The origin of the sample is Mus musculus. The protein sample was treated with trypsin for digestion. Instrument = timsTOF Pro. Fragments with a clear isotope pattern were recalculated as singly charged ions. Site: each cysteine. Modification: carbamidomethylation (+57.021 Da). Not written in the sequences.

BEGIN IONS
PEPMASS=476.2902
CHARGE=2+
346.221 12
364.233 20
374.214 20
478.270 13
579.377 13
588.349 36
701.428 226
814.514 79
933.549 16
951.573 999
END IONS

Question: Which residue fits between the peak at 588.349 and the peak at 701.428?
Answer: Gap: 113.079 | Match: leucine or isoleucine (L/I) | Residue mass: 113.084

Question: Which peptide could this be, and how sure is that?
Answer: HLIK(hib)AQR [fairly high, 90%]

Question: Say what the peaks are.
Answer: 346.221 b3-18; 364.233 b3; 374.214 y3; 588.349 y4; 701.428 y5; 814.514 y6; 951.573 parent

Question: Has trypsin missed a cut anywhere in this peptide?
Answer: No, none.

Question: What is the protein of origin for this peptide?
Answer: Isoform PLEC-1A of Plectin (Plec, Q9QXS1-3), residues 55 to 61; it is shared, with other genes numbering 4.

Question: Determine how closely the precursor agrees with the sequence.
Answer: The calculated m/z is 476.2904, so the error is -0.3 ppm.

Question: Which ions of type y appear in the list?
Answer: y3, y4, y5 and y6.